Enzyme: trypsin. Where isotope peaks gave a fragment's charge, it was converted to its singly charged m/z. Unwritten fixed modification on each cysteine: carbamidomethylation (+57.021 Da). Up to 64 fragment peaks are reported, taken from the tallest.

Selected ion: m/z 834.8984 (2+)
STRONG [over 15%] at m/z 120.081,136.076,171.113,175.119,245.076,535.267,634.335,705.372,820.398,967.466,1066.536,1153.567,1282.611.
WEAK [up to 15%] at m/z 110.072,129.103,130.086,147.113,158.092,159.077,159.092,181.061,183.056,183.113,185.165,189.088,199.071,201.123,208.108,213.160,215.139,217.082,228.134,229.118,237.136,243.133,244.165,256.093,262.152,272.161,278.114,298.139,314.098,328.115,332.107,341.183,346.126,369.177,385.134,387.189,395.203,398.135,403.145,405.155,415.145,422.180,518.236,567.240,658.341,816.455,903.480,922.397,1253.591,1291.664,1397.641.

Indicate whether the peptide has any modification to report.
Yes, the peptide has deamidation on N9.

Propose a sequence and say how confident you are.
LGTDESVFN(+0.98)AVLCSR (almost certain, 99%)

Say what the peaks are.
y8 = 967.466; y6 = 705.372; y10 = 1153.567; y7 = 820.398; y9 = 1066.536; y4 = 535.267; y1 = 175.119; imm F = 120.081; internal DE = 245.076; y11 = 1282.611; b2 = 171.113; y5 = 634.335; internal TD = 217.082; y3 = 422.180; y2 = 262.152; internal TD-18 = 199.071; b4-18 = 369.177; b4 = 387.189; internal DES-18 = 314.098; y3-17 = 405.155; b3 = 272.161; y12 = 1397.641; internal GT = 159.077; internal VL = 213.160; internal VL-28 = 185.165; y4-17 = 518.236; internal GTDE = 403.145; a3 = 244.165; y1-17 = 158.092; internal TD-28 = 189.088; internal TDE-18 = 328.115; internal DES = 332.107; internal TDE = 346.126

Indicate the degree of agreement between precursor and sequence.
Computed m/z 834.8985, giving -0.1 ppm error.

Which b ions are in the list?
b2, b3 and b4.

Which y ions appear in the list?
y1, y2, y3, y4, y5, y6, y7, y8, y9, y10, y11 and y12.

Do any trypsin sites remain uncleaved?
No, none.